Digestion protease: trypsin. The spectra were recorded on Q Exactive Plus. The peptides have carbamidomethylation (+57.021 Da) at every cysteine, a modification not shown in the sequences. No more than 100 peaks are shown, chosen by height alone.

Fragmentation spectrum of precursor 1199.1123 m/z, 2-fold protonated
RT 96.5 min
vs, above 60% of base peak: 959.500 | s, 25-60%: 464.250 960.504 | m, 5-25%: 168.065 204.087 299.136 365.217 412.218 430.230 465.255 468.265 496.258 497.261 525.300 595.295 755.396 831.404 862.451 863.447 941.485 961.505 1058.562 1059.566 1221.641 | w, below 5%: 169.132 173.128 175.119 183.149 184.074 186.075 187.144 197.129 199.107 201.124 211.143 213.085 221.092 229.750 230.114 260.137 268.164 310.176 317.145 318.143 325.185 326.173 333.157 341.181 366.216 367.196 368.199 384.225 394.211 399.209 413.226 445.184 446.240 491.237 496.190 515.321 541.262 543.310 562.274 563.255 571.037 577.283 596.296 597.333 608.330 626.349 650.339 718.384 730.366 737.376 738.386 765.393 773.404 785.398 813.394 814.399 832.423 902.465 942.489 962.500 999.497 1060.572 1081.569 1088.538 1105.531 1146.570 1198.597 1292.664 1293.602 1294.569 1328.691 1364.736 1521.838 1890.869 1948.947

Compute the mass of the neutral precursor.
Mass (neutral) 2396.210 Da, computed as (m/z − 1.00728) × 2.

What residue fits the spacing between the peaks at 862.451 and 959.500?
For a gap of 97.049, the match is proline (P), with residue mass 97.053.

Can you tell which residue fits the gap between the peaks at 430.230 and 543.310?
Gap of 113.080 observed, consistent with residue mass 113.084 for leucine or isoleucine (L/I).

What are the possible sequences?
- SAGTLLTEFNAAYVPPGLMPGYK - very strong, 99%

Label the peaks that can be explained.
169.132	VP-CO internal
197.129	VP internal
221.092	GY internal
230.114	AGT internal
268.164	PGL internal
299.136	b_4-H2O
310.176	y_2
317.145	b_4
318.143	PGY internal
333.157	FNA internal
365.217	PPGL internal
367.196	y_3
368.199	y_3 13C
399.209	PGLM internal
412.218	b_5-H2O
413.226	b_5-H2O 13C
430.230	b_5
446.240	y_4-H2O
464.250	y_4
465.255	y_4 13C
496.258	PPGLM internal
497.261	PPGLM internal 13C
515.321	a_6
525.300	b_6-H2O
543.310	b_6
595.295	y_5
596.296	y_5 13C
626.349	b_7-H2O
755.396	b_8-H2O
765.393	y_7
773.404	b_8
862.451	y_8
902.465	b_9-H2O
959.500	y_9
960.504	y_9 13C
961.505	y_9 13C2
962.500	y_9 13C3
1058.562	y_10
1059.566	y_10 13C
1060.572	y_10 13C2
1088.538	b_11-NH3
1146.570	y_22-H2O++
1221.641	y_11
1292.664	y_12

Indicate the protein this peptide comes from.
Ciliary microtubule inner protein 2C (CIMIP2C, A0AC11ALT9), residues 5 to 27.

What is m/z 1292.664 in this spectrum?
The signal at m/z 1292.664 is annotated y_12: the last 12 residues (AYVPPGLMPGYK), charge 1+.

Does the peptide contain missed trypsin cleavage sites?
Missed sites: 0.

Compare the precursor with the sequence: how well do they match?
The error is +0.6 ppm relative to the theoretical m/z of 1199.1116.